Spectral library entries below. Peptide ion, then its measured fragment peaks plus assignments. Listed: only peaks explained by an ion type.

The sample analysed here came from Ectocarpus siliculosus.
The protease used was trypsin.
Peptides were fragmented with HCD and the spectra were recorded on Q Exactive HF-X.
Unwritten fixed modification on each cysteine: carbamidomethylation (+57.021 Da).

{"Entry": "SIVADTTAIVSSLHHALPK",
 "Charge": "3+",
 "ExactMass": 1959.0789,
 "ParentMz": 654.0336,
 "mz": [143.1176,147.1126,155.0814,157.1336,171.1126,173.0938,173.1284,185.1275,187.1071,201.1232,226.1548,244.1653,251.1491,286.1385,300.1920,353.2177,357.2530,389.1661,428.2900,565.3477,636.8799,687.4021,702.4078,737.9227,795.4352,830.9542,871.4740,880.4899,902.5129,907.5022,989.5506,1088.6208,1201.7074,1272.7375],
 "intensity": [6,8,4,4,7,3,100,3,3,46,5,33,3,5,9,3,3,6,3,5,3,4,5,3,7,10,4,11,7,5,17,19,9,6],
 "assignment": ["int. VA-28","y1","int. TA-18","int. AI-28","int. VA","int. TA","a2","int. AI","int. VS","b2","y2-18","y2","int. LH","int. VAD","b3","b4-18","y3","int. ADTT","y4","y5","y12^2+","y13^2+","y6","y14^2+","y15^2+","y16^2+","y17-18^2+","y17^2+","y8","b18^2+","y9","y10","y11","y12"]}
Conf.: confident

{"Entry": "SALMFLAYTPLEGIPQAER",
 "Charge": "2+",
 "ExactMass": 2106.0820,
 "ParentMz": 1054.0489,
 "mz": [159.0765,175.1195,245.1313,254.1511,261.1595,272.1603,279.1165,304.1623,316.1704,332.1984,375.2067,385.1927,392.1996,403.1989,463.2371,522.2766,550.2697,600.3100,635.3542,645.3425,663.3568,734.3911,770.4149,879.4380,897.4618,899.4539,980.4855,998.4969,1092.5712,1109.5948,1210.6432,1355.6847,1373.7072,1426.7246,1444.7440,1557.8295,1704.8922],
 "intensity": [3,12,3,3,2,26,4,3,2,4,6,8,7,11,6,5,12,52,3,10,9,9,22,2,3,6,4,4,2,100,51,4,54,3,47,19,10],
 "assignment": ["b2","y1","int. LM","b3-18","int. FL","b3","int. MF","y2","int. ALM","int. FLA","a4","b4-18","int. LMF","b4","int. ALMF","a5","b5","y5","a6","b6-18","b6","b7","y7","b8-18","b8","y8","b9-18","b9","y10-17","y10","y11","y12-18","y12","y13-18","y13","y14","y15"]}
Conf.: confident

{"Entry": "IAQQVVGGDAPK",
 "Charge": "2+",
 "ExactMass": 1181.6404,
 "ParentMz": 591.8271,
 "mz": [84.0450,84.0815,86.0972,87.0560,88.0400,101.0715,115.0505,129.1026,130.0865,147.1133,157.1339,159.0759,185.1290,187.0705,200.1032,226.1554,228.1357,230.0759,244.1660,257.1248,313.1870,315.2033,328.1608,329.1461,356.1907,426.7298,427.2320,441.2453,487.2513,490.7627,540.3159,544.2734,643.3418,742.4113,853.4415,870.4688,998.5273,1069.5640],
 "intensity": [16,18,70,20,19,67,9,32,12,28,37,14,39,7,28,13,8,6,70,27,33,27,20,5,6,7,15,19,10,61,10,87,100,54,21,36,11,12],
 "assignment": ["immonium Q-17","immonium K-17","immonium L/I","int. GG-28","immonium D","immonium Q","int. GG","y1-18","y1-17","y1","a2","int. DA-28","b2","int. DA","int. AQ","y2-18","int. QV","int. GGD","y2","int. QQ","b3","y3","int. AQQ","int. VGGD","int. QQV","y9-18^2+","int. AQQV","b4","y5","y10-18^2+","b5","y6","y7","y8","y9-17","y9","y10","y11"]}
Conf.: confident

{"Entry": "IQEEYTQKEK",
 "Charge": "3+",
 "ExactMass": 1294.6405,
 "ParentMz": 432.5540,
 "mz": [101.0715,102.0554,129.1025,130.0865,136.0758,147.1129,212.1027,225.1227,230.1139,231.0970,240.0988,241.0808,242.1490,247.1081,257.1610,258.1087,258.1453,259.0919,265.1180,276.1555,317.1822,358.2105,398.7148,404.2510,454.2286,463.2352,487.2533,514.2988,515.2861,518.7504,527.7562,532.3088,582.7804,583.2747,591.7814,633.3563,796.4161,925.4584],
 "intensity": [23,24,84,36,100,66,6,12,17,12,8,22,18,6,8,10,33,12,9,18,7,6,14,26,19,9,7,8,14,41,11,18,55,96,12,44,25,18],
 "assignment": ["immonium Q","immonium E","y1-18","y1-17","immonium Y","y1","int. TQ-18","b2-17","int. TQ","int. EE-28","int. QE-18","int. EE-18","b2","int. YT-18","int. QK","int. QE","y2-18","int. EE","int. YT","y2","y5^2+","int. TQK","y6^2+","y3","y7-18^2+","y7^2+","int. TQKE","y4-18","y4-17","y8-18^2+","y8^2+","y4","y9-18^2+","y9-17^2+","y9^2+","y5","y6","y7"]}
Conf.: confident

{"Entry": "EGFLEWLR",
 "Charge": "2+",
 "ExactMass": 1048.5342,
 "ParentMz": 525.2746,
 "mz": [84.0451,86.0971,102.0555,112.0871,120.0811,158.0923,159.0768,159.0919,169.0609,175.1192,177.1028,187.0715,205.0974,215.1394,233.1649,243.1335,261.1602,271.1772,272.1770,288.2033,300.1697,316.1296,334.1399,358.7097,390.2037,429.2126,457.2572,474.2827,558.2560,585.3149,603.3251,698.4037,716.4092,863.4775,920.4958],
 "intensity": [8,100,16,1,99,3,5,6,15,39,4,18,3,5,15,12,6,6,3,18,1,11,8,2,2,7,3,62,2,11,82,2,44,7,6],
 "assignment": ["immonium E-18","immonium L/I","a1","immonium R-17","immonium F","y1-17","a2","immonium W","b2-18","y1","int. GF-28","b2","int. GF","int. LE-28","int. FL-28","int. LE","int. FL","y2-17","int. WL-28","y2","int. WL","b3-18","b3","y5^2+","int. FLE","b4-18","y3-17","y3","b5-18","y4-18","y4","y5-18","y5","y6","y7"]}
Conf.: confident

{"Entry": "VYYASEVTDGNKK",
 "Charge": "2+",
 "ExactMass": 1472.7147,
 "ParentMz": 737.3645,
 "mz": [129.1026,130.0866,136.0760,147.1130,235.1444,263.1393,275.2086,389.2509,426.2049,446.2735,606.2975,662.3463,687.8289,728.3568,761.4154,890.4574,977.4932,1048.5270,1211.5953],
 "intensity": [56,21,94,51,100,82,23,42,23,23,33,27,18,12,21,18,54,50,54],
 "assignment": ["y1-18","y1-17","immonium Y","y1","a2","b2","y2","y3","b3","y4","y11^2+","y6","y12^2+","precursor-18^2+","y7","y8","y9","y10","y11"]}
Conf.: confident